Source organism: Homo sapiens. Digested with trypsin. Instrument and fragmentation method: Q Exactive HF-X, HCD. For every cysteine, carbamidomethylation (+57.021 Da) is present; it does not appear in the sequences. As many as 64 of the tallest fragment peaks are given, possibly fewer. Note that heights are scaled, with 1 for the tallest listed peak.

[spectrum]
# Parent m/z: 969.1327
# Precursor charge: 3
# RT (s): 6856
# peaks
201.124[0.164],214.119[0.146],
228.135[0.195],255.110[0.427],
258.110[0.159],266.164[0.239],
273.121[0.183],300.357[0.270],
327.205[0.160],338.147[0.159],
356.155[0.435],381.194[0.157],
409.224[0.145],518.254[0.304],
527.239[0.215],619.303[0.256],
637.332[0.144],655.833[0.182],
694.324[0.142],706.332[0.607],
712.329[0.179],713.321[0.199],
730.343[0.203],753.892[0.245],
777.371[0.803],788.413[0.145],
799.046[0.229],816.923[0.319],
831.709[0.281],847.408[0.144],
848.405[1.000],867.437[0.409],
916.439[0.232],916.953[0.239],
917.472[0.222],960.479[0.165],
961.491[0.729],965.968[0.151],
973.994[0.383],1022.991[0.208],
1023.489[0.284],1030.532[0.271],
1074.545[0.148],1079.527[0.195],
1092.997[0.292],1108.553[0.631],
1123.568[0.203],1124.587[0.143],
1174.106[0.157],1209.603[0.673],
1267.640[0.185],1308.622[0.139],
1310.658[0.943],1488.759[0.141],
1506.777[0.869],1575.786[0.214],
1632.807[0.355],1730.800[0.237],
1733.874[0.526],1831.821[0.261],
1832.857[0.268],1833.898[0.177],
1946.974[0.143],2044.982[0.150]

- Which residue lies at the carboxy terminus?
  Lysine [K].

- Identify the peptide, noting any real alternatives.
  NASTSTSVINVTGS(+79.97)PVTTFLAASTHDDK(+4.03), 0.99

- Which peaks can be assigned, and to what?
  - 201.124: internal VT
- 214.119: internal NV
- 228.135: internal IN
- 255.110: b3-H2O+
- 266.164: y2+
- 273.121: b3+
- 327.205: internal VIN
- 356.155: b4-H2O+
- 381.194: y3+
- 518.254: y4+
- 619.303: y5+
- 655.833: y12++
- 706.332: y6+
- 730.343: b8-H2O+
- 753.892: y14++
- 777.371: y7+
- 788.413: y15-H3PO4++
- 816.923: y16-H3PO4++
- 848.405: y8+
- 867.437: y17-H3PO4++
- 916.439: y17++
- 961.491: y9+
- 965.968: y18++
- 973.994: y19-H3PO4++
- 1022.991: y19++
- 1023.489: y19++ isotope
- 1030.532: y20-H3PO4++
- 1074.545: b11+
- 1079.527: y20++
- 1108.553: y10+
- 1174.106: y23-H3PO4++
- 1209.603: y11+
- 1308.622: y25-NH3++
- 1310.658: y12+
- 1488.759: y14-H2O+
- 1506.777: y14+
- 1575.786: y15-H3PO4+
- 1632.807: y16-H3PO4+
- 1730.800: y16+
- 1733.874: y17-H3PO4+
- 1946.974: y19-H3PO4+
- 2044.982: y19+

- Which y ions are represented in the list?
  y2, y3, y4, y5, y6, y7, y8, y9, y10, y11, y12, y14, y16, y17, y18, y19 and y20.

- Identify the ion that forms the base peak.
  That's y8+ at m/z 848.405, in other words the last 8 residues (AASTHDDK), charge 1+.